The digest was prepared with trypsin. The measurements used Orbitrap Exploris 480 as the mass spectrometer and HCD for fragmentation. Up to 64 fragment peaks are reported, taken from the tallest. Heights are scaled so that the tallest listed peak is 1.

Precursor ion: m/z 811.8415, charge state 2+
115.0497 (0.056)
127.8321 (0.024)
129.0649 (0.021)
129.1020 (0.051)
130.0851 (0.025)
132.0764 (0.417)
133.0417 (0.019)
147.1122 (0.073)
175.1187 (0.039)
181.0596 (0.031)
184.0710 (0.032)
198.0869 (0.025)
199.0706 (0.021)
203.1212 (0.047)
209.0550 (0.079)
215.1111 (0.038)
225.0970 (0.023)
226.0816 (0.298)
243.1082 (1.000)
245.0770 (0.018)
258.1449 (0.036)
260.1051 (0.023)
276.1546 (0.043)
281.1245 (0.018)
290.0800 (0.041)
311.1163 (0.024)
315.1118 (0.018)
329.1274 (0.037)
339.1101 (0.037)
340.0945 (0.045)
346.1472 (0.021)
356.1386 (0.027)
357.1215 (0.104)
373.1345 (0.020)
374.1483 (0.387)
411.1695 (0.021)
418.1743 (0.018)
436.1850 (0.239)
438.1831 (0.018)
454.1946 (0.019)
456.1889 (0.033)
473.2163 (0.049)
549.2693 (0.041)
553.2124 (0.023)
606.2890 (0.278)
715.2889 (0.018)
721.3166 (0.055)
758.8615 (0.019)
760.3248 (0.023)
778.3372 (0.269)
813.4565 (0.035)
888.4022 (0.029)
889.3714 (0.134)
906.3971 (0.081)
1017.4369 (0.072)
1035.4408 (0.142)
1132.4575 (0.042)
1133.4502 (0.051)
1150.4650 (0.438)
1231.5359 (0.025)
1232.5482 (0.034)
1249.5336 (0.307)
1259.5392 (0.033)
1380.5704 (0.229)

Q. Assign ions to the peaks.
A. 147.11 is y1 +K | 276.15 is y2 +E | 436.19 is y3 +C[+57.0215] | 549.27 is y4 +L | 606.29 is y5 +G | 721.32 is y6 +D | 778.34 is y7 +G | 906.40 is y8 +Q | 1035.44 is y9 +E | 1150.47 is y10 +D | 1249.53 is y11 +V | 1380.57 is y12 +M | 243.11 is b2 +NQ | 374.15 is b3 +M | 473.22 is b4 +V | 129.10 is y1-H2O | 130.09 is y1-NH3 | 258.14 is y2-H2O | 418.17 is y3-H2O | 760.32 is y7-H2O | 889.37 is y8-NH3 | 1017.44 is y9-H2O | 1132.46 is y10-H2O | 225.10 is b2-H2O | 226.08 is b2-NH3 | 356.14 is b3-H2O | 357.12 is b3-NH3 | 456.19 is b4-NH3 | 215.11 is a2 | 245.08 is internal DE | 260.11 is internal QM | 290.08 is internal C[+57.0215]E | 373.13 is internal DEQ | 133.04 is immonium C(cam)

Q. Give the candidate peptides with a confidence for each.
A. NQMVDEQGDGLC[+57.0215]EK
Estimated confidence: firm, 99%
Alternative assignments: none

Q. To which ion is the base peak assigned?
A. For m/z 243.1082, the assignment is b2: the first 2 residues (NQ), charge 1+.

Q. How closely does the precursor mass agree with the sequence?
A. Compared with the calculated m/z (811.8429), the error amounts to -1.7 ppm.

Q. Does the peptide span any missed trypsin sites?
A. No.

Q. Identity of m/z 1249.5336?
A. At m/z 1249.5336 the ion is y11, which denotes the last 11 residues (VDEQGDGLCEK), charge 1+.